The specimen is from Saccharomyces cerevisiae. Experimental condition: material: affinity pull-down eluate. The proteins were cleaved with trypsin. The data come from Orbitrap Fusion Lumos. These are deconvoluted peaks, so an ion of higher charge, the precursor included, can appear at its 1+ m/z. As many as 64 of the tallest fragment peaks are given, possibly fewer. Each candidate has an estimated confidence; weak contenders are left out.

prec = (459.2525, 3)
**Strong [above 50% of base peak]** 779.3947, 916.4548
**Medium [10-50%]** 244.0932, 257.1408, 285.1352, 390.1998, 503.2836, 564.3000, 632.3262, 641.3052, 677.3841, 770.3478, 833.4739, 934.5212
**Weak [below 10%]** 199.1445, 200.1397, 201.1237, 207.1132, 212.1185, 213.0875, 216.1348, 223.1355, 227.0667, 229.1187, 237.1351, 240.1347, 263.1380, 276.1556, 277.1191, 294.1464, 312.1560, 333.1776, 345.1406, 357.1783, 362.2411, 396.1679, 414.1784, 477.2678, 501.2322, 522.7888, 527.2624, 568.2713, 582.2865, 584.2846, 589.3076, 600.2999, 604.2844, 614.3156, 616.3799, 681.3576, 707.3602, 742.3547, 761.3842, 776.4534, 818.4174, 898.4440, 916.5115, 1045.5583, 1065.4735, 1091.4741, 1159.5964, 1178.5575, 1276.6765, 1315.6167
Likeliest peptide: VVDQTGVLSDSKK
Assignment confidence: 0.99
Modified residues: none; Chemical formula: C58H102N16O22; Protein match: Ubiquitin carboxyl-terminal hydrolase 2 (UBP2, Q01476); Observed mass: 1374.736 Da
Marked peaks:
- y6, 677.3841
- y9, 934.5212
- y5, 564.3000
- y8, 833.4739
- y3, 362.2411
- b7-H2O, 681.3576
- b2, 199.1445
- y10-NH3, 1045.5583
- y7, 776.4534
- y11^2, 589.3076
- y4, 477.2678
- y10-H2O^2, 522.7888
- y11-H2O, 1159.5964
- y12, 1276.6765
- internal-DQT, 345.1406
- b6, 600.2999
- b6-H2O, 582.2865
- y9-H2O, 916.5115